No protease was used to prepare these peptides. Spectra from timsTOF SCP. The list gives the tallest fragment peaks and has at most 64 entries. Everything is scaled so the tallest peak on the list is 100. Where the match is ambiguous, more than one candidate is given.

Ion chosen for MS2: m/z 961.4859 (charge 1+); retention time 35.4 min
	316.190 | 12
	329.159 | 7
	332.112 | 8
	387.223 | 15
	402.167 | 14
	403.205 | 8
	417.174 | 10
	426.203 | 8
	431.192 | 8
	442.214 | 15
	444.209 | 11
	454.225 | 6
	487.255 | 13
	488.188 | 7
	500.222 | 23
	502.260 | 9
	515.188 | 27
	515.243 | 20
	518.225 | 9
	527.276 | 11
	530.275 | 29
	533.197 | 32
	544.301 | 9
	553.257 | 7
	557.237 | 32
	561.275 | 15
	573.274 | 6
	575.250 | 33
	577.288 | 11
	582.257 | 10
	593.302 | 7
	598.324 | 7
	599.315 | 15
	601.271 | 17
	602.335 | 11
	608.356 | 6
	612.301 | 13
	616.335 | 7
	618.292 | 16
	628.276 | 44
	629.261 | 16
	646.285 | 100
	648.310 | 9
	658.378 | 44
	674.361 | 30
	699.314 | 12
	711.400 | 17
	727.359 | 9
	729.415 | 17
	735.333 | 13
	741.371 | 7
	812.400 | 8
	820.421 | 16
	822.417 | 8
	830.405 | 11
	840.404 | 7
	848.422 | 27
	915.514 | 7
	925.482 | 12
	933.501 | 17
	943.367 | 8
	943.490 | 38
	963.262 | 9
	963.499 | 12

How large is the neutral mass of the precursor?
In daltons, 960.479, from (m/z − 1.00728) × 1.

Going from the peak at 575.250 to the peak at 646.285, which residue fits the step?
The residue matching the gap of 71.035 is alanine (A), residue mass 71.037.

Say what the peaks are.
316.190 is y3 +PTV | 387.223 is y4 +A | 502.260 is y5 +D | 830.405 is y8 +LSQ | 575.250 is b5 | 646.285 is b6 +A | 612.301 is y6-H2O | 699.314 is y7-H2O | 812.400 is y8-H2O | 442.214 is b4-H2O | 557.237 is b5-H2O | 628.276 is b6-H2O | 629.261 is b6-NH3 | 618.292 is a6 | 943.490 is p-H2O | 402.167 is int(SQDA) | 444.209 is int(LSQD)

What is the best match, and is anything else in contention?
#1 MLSQDAPTV, very strong

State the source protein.
Nibrin (NBN, O60934), residues 395 to 403.